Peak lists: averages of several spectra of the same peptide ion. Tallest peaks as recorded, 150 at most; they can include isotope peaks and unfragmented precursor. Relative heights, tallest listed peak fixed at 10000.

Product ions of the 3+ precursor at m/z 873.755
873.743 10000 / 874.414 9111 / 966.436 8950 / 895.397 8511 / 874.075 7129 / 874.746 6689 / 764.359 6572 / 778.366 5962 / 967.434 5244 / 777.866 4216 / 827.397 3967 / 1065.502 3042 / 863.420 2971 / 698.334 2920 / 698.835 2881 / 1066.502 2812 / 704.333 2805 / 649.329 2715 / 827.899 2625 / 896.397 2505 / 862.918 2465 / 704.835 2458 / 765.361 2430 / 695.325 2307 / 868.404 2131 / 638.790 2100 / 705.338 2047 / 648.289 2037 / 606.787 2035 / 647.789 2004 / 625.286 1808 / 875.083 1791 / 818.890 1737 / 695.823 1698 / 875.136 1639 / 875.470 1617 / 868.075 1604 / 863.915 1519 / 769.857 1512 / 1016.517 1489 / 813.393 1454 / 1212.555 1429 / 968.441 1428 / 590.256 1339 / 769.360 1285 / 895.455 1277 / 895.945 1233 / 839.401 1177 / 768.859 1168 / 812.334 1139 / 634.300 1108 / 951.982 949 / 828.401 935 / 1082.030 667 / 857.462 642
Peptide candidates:
  EGDGTEQLIDHVLFVAMDQQAFR (confidence 0.90)
Modifications: none; Formula: C114H175N31O38S; Share of listed intensity explained: 84%; Stretches of unproven order: E1-Q7, L8-V12, Q19-R23
Explained peaks: 606.79: y10(2+), 638.79: b12-H2O(2+), 647.79: b12(2+), 648.29: b12(2+) M+1, 649.33: y5, 695.33: b13-H2O(2+), 695.82: b13-H2O(2+) M+1, 704.33: b13(2+), 704.84: b13(2+) M+1, 705.34: b13(2+) M+2, 764.36: y6, 765.36: y6 M+1, 768.86: b14-H2O(2+), 769.36: b14-NH3(2+), 769.86: b14-NH3(2+) M+1, 777.87: b14(2+), 778.37: b14(2+) M+1, 812.33: b8-H2O, 818.89: b15-NH3(2+), 827.40: b15(2+), 827.90: b15(2+) M+1, 828.40: b15(2+) M+2, 862.92: b16(2+), 863.42: b16(2+) M+1, 863.92: b16(2+) M+2, 868.08: precursor-NH3(3+), 868.40: precursor-NH3(3+) M+1, 873.74: precursor(3+), 874.08: precursor(3+) M+1, 874.41: precursor(3+) M+2, 874.75: precursor(3+) M+3, 895.40: y7, 896.40: y7 M+1, 951.98: y16(2+), 966.44: y8, 967.43: y8 M+1, 968.44: y8 M+2, 1065.50: y9, 1066.50: y9 M+1

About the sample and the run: The biological material was derived from Zea mays. Fragmented by CID.